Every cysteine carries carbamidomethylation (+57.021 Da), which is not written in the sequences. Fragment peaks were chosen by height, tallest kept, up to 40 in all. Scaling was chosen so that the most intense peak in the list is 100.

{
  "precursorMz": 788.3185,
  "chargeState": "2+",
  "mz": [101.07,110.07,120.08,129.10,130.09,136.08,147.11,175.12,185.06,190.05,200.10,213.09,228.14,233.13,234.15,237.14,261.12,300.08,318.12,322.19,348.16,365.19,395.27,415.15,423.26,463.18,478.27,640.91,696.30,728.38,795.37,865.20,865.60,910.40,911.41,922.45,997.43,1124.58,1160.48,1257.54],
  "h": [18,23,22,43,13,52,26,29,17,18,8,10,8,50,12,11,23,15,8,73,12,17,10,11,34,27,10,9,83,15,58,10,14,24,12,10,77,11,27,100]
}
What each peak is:
- 147.11: y1+
- 129.10: y1-H2O+
- 130.09: y1-NH3+
- 101.07: Imm-Q
- 120.08: Imm-F
- 136.08: Imm-Y
First choice: M(ox)QEEYGDFYSYK - 0.60

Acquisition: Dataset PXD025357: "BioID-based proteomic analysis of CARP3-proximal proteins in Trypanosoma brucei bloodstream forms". The sample was obtained from Trypanosoma brucei. Conditions of this sample: material: cells; time: bloodstream form. Enzyme used for proteolysis: trypsin. The spectra were recorded on Q Exactive. Processing: isotope clusters collapsed and converted to charge 1; other peaks left as measured.